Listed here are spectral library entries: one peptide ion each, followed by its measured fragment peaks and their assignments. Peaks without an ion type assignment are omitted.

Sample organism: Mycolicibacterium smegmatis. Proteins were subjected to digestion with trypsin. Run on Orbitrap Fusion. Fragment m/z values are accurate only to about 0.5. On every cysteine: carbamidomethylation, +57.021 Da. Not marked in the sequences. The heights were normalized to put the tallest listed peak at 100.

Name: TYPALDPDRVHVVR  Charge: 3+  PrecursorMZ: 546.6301
136.12	12	imm(Y)
175.14	25	y1
237.09	51	a2
274.12	5	y2
383.26	20	y6++
433.20	7	b4
489.50	100	y8++
603.67	20	y10++
639.07	28	y11++
687.67	75	y12++
ID confidence: 99%

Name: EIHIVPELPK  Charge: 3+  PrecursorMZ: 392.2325
129.10	21	y1-H2O
147.14	23	y1
215.16	6	a2
226.23	21	y2-H2O
227.13	44	y2-NH3
244.16	95	y2
292.20	12	y5++
340.22	16	y3-NH3
357.27	15	y3
362.16	100	b3-H2O
363.18	19	b3-H2O M+1
380.21	56	b3
381.20	11	b3 M+1
465.29	3	a4
468.29	6	y4-H2O
475.29	37	b4-H2O
476.31	9	b4-H2O M+1
486.31	8	y4
493.30	10	b4
574.36	16	b5-H2O
575.28	5	b5-H2O M+1
583.37	14	y5
584.42	4	y5 M+1
592.28	2	b5
ID confidence: 99%